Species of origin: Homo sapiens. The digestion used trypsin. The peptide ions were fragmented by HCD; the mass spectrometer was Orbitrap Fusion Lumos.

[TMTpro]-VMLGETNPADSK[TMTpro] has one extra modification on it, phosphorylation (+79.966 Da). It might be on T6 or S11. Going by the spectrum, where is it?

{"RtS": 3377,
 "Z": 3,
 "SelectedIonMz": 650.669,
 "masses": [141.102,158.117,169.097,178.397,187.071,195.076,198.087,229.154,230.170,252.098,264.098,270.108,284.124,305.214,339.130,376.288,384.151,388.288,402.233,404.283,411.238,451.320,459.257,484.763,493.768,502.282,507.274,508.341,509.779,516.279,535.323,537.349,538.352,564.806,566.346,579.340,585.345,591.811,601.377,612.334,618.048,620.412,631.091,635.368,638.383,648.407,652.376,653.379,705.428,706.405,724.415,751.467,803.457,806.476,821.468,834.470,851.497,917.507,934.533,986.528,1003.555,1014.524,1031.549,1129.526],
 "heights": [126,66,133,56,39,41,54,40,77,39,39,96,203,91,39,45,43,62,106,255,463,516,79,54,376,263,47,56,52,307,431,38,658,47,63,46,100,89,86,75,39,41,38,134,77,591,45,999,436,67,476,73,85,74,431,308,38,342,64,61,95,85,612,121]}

Answer: T6 ([TMTpro]-VMLGET[Phospho]NPADSK[TMTpro]). Evidence: y2 at 538.352, y3 at 653.379 and y4 at 724.415. Fits T6. Does not fit S11.

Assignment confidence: 99%
Peaks accounted for: 141.102 PA-CO internal, 169.097 PA internal, 187.071 GE internal, 284.124 PAD internal, 305.214 intact tag, 376.288 a1, 402.233 y5-H2O^2+, 404.283 b1, 411.238 y5^2+, 451.320 y1, 459.257 y6-H2O^2+, 509.779 y7-H3PO4^2+, 535.323 b2, 538.352 y2, 620.412 a3, 635.368 y3-H2O, 648.407 b3, 653.379 y3, 705.428 b4, 706.405 y4-H2O, 724.415 y4, 803.457 y5-H2O, 806.476 a5, 821.468 y5, 834.470 b5, 917.507 b6-H3PO4, 1031.549 b7-H3PO4, 1129.526 b7